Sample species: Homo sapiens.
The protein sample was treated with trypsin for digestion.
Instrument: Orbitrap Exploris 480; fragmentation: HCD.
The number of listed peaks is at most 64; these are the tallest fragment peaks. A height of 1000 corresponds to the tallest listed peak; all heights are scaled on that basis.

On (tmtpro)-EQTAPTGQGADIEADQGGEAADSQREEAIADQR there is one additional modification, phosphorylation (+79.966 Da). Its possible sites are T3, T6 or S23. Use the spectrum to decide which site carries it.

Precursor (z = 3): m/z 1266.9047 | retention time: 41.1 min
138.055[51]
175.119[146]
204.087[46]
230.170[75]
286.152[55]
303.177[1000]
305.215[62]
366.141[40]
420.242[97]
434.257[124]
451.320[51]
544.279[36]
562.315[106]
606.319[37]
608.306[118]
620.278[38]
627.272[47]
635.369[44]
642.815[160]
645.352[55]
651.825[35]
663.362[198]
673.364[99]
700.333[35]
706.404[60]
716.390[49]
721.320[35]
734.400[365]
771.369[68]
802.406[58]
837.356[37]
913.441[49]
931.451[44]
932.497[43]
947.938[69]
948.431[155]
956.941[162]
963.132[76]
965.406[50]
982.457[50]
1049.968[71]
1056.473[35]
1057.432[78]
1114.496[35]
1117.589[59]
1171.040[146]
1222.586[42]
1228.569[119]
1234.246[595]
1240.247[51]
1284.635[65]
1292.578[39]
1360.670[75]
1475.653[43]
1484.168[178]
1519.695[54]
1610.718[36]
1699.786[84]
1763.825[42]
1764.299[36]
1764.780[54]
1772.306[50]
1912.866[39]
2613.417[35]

Compatible with b6 at 932.497, b8 at 1117.589 and b11 at 1360.670: S23. Not compatible: T6. Evidence: b3 at 663.362, b4 at 734.400 and b11 at 1360.670. Fits S23. Does not fit T3. Result: site S23, (tmtpro)-EQTAPTGQGADIEADQGGEAADS(ph)QREEAIADQR.

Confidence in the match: confident
Explained peaks: 175.119 is y1; 286.152 is y2-17; 303.177 is y2; 305.215 is whole tag; 434.257 is b1; 544.279 is y9^2; 562.315 is b2; 608.306 is y10^2; 635.369 is a3; 642.815 is y11-98^2; 645.352 is b3-18; 663.362 is b3; 673.364 is y6; 700.333 is y12-98^2; 706.404 is a4; 716.390 is b4-18; 734.400 is b4; 771.369 is y14-98^2; 802.406 is y7; 913.441 is y8-18; 931.451 is y8; 932.497 is b6; 956.941 is y18-98^2; 1049.968 is y20-98^2; 1114.496 is y21-98^2; 1117.589 is b8; 1171.040 is y22-98^2; 1234.246 is parent-98^3; 1284.635 is y11-98; 1292.578 is y25-98^2; 1360.670 is b11; 1484.168 is y29-98^2; 1519.695 is y30-98^2; 1699.786 is b31-98^2; 1763.825 is b32-98^2; 1912.866 is y18-98